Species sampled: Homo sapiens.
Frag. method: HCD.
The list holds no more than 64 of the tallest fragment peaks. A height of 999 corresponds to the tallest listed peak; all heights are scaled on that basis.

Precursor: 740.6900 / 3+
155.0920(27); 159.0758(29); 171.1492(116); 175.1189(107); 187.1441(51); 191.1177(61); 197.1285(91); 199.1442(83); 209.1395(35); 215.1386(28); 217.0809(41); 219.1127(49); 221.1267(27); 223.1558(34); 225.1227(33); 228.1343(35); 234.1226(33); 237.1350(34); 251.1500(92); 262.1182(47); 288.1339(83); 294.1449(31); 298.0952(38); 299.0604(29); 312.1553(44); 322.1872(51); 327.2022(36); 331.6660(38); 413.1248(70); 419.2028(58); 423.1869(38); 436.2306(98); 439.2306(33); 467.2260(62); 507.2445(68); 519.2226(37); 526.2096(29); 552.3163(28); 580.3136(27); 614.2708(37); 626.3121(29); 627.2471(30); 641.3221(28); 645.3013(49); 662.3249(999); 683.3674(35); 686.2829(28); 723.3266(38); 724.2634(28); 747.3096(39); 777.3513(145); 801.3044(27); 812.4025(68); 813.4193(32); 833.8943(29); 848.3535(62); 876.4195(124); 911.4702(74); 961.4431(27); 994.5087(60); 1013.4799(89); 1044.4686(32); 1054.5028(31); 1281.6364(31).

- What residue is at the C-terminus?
  It is arginine (R).

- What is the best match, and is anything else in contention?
  [Gln->pyro-Glu]-QLSELHC[Carbamidomethyl]DKLHVDPENFR (confidence 0.99)

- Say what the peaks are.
  y5 at 662.32, y6 at 777.35, y7 at 876.42, y1 at 175.12, y3 at 436.23, internal LH at 251.15, a2 at 197.13, y8 at 1013.48, internal HC[Carbamidomethyl]D at 413.12, y8++ at 507.24, internal SELH at 467.23, y3-NH3 at 419.20, y2 at 322.19, y5-NH3 at 645.30, internal NF at 262.12, b3 at 312.16, internal SE at 217.08, y5++ at 331.67, internal HC[Carbamidomethyl] at 298.10, b4-H2O at 423.19, internal HV-CO at 209.14, internal LH-CO at 223.16, internal HV at 237.14, b2 at 225.12, internal NF-CO at 234.12, b3-H2O at 294.14, y13++ at 833.89, internal LHC[Carbamidomethyl]D at 526.21

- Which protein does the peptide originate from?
  Hemoglobin subunit delta (HBD, P02042), residues 88 to 105.

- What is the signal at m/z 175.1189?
  m/z 175.1189 is assigned as y1, that is, the last residue (R), charge 1+.